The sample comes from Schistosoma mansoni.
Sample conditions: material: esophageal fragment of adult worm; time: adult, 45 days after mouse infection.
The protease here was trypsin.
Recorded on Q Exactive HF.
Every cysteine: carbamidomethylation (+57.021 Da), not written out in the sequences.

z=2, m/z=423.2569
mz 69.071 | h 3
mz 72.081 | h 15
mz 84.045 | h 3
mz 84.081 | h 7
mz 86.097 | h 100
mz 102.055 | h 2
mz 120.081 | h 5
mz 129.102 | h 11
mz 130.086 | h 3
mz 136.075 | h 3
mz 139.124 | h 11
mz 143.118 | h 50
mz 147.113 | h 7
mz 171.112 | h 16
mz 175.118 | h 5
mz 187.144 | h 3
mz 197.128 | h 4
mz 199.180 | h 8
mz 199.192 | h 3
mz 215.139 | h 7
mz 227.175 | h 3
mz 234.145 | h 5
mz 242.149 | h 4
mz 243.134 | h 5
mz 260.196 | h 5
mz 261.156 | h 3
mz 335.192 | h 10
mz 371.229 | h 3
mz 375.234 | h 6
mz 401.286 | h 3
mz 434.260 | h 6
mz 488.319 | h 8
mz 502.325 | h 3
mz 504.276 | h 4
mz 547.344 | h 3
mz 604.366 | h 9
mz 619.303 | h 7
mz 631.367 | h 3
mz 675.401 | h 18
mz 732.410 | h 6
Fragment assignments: y1 = 147.11; y2 = 234.15; y3 = 335.19; y4 = 434.26; y5 = 547.34; y6 = 604.37; y7 = 675.40; b2 = 171.11; b3 = 242.15; y1-H2O = 129.10; y1-NH3 = 130.09; a2 = 143.12; internal GLVT = 371.23; immonium V = 72.08; immonium K-NH3 = 84.08; immonium L/I = 86.10
Best candidate: GLAGLVTSK (prob. 99%)
Chemical formula: C37H68N10O12
Mass error: -3.0 ppm
Share of listed intensity explained: 70%
Bonds covered: 7 of 8
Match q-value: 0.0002
Protein: Laminin subunit alpha-1 (A0A5K4FDV5)
Residues: 3185-3193
Observed mass: 844.499 Da